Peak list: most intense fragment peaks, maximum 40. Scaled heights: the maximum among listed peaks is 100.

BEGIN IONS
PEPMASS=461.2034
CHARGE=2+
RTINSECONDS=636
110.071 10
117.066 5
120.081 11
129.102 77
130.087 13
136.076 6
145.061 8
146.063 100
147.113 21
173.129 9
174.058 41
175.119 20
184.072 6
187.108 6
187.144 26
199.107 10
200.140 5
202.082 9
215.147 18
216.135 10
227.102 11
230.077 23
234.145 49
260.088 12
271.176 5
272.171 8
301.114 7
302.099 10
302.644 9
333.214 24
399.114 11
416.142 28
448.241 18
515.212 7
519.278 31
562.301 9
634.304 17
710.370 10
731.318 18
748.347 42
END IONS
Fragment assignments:
mz,ion
129.102,y1-H2O
130.087,y1-NH3
146.063,a1
147.113,y1
174.058,b1
187.108,int(VS)
202.082,int(ND-CO)
216.135,y2-H2O
230.077,int(ND)
234.145,y2
301.114,int(NDA)
302.099,int(DAD)
333.214,y3
416.142,int(NDAD)
448.241,y4
519.278,y5
634.304,y6
731.318,y7-NH3
748.347,y7
Peptide matches:
#1 [+42.0106]-MNDADVSK - very high, 99%
Calculated mass: 920.3909 Da | Share of listed intensity explained: 72% | Protein: Vacuolar ATP synthase subunit E (LOC100841638, A0A0Q3GCU2) | Position in protein: 1-8 | Residues whose order the peaks leave open: none

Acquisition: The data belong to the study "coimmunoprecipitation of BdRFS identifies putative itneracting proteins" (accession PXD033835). Sample: Brachypodium distachyon. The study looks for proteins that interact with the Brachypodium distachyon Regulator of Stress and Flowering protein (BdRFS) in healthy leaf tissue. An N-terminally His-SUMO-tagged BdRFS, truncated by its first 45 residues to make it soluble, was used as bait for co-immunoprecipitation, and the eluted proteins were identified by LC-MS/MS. The sample: material: leaf; health: healthy; extract: co-immunoprecipitation eluate, in-gel trypsin digest. The enzyme used for digestion was trypsin. Setup: Q Exactive HF, HCD.